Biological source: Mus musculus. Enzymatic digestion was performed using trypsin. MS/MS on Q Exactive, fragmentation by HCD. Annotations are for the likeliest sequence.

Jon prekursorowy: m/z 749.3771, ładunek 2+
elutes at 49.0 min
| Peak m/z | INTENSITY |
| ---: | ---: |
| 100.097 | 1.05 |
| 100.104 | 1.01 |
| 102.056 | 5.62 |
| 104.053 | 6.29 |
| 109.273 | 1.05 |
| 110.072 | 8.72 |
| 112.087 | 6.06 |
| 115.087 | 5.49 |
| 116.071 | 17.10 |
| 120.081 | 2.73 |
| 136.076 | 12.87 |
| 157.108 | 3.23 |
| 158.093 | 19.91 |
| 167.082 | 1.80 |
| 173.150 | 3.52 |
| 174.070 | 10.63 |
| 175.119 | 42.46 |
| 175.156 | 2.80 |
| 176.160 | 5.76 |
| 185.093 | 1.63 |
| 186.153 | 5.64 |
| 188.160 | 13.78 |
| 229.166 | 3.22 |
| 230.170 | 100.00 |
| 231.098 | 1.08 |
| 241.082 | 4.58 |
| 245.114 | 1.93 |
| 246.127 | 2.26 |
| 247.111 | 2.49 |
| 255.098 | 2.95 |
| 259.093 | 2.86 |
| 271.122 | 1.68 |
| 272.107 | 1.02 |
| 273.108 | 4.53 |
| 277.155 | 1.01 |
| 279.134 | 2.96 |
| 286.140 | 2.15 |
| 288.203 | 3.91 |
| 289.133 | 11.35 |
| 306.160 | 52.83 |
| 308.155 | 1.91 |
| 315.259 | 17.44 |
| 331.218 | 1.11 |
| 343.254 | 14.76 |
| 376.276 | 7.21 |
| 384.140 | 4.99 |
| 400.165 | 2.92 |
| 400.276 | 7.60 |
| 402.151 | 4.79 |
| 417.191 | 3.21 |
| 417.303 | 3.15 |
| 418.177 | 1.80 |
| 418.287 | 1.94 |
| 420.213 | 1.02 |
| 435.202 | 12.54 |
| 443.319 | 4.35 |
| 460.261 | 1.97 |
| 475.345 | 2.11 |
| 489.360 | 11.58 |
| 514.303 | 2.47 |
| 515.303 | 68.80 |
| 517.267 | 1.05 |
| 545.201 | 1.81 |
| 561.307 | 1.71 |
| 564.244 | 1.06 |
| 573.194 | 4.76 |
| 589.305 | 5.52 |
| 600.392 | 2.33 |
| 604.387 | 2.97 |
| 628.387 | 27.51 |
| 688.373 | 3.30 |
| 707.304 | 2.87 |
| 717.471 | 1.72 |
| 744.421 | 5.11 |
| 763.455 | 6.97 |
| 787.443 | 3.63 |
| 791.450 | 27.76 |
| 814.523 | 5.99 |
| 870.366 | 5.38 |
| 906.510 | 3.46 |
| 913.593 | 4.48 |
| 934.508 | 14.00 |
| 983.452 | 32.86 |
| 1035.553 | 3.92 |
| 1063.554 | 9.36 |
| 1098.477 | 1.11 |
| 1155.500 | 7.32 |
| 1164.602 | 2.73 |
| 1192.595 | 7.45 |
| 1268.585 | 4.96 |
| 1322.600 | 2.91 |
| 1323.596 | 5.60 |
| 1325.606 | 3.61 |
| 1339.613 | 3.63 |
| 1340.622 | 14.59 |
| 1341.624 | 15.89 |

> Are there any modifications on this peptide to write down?
Yes; a TMT 6/10/11-plex tag on the N-terminus and methylation on E6.

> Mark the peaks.
y1 +R at 175.119, y2 +M at 306.160, y3 +E at 435.202, y4 +E at 564.244, y5 +E[Methyl] at 707.304, y6 +Y at 870.366, y7 +L at 983.452, y8 +D at 1098.477, y9 +G at 1155.500, b1 +[TMT6plex]-L at 343.254, b2 +G at 400.276, b3 +D at 515.303, b4 +L at 628.387, b5 +Y at 791.450, b6 +E[Methyl] at 934.508, b7 +E at 1063.554, b8 +E at 1192.595, y1-H2O at 157.108, y1-NH3 at 158.093, y2-NH3 at 289.133, y3-H2O at 417.191, y3-NH3 at 418.177, a1 at 315.259, a4 at 600.392, a5 at 763.455, a6 at 906.510, a7 at 1035.553, a8 at 1164.602, internal EE-CO at 231.098, internal EE-H2O at 241.082, internal E[Methyl]E-CO at 245.114, internal E[Methyl]E-H2O at 255.098, internal EE at 259.093, internal E[Methyl]E at 273.108, internal LY at 277.155, internal GDL at 286.140, internal E[Methyl]EE-H2O at 384.140, internal E[Methyl]EE at 402.151, internal LYE[Methyl] at 420.213, immonium E at 102.056, immonium M at 104.053, immonium R-NH3 at 112.087, immonium Y at 136.076, cleaved tag at 230.170

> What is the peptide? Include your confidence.
#1 [TMT6plex]-LGDLYE[Methyl]EEMR, 0.90

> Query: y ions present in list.
y1, y2, y3, y4, y5, y6, y7, y8 and y9.